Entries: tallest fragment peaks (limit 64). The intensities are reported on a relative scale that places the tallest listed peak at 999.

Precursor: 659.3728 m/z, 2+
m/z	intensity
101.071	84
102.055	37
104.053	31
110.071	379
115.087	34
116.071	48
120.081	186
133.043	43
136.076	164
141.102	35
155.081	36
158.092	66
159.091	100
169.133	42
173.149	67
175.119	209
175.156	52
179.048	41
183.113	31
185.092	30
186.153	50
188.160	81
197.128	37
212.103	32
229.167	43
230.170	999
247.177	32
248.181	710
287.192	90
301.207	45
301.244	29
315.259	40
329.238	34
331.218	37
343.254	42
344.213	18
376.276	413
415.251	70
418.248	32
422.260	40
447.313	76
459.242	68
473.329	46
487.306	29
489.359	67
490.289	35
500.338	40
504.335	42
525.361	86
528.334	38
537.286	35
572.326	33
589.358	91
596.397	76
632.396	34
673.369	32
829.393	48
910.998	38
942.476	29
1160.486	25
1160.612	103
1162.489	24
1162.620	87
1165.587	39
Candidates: {"[TMT6plex]-GYSYELK[TMT6plex]": 0.95}
Modified residues: a TMT 6/10/11-plex tag on the N-terminus and a TMT 6/10/11-plex tag on K7
Calculated mass: 1316.7382 Da
Precursor mass error: -5.4 ppm
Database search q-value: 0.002
Species: Oreochromis niloticus
Precursor neutral mass: 1316.731 Da
Residues whose order the peaks leave open: Y2-S3, Y4-E5
Identified fragments:
mz,ion
230.170,whole tag
376.276,y1
136.076,Imm-Y
287.192,b1
489.359,y2
829.393,b5
422.260,a2
102.055,Imm-E
537.286,b3
942.476,b6

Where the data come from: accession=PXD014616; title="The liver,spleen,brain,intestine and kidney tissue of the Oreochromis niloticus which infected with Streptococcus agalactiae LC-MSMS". Species: Oreochromis niloticus niloticus. Sample details: fraction: 10. Protein cleavage by trypsin. Peptides were fragmented with HCD and the spectra were recorded on Q Exactive.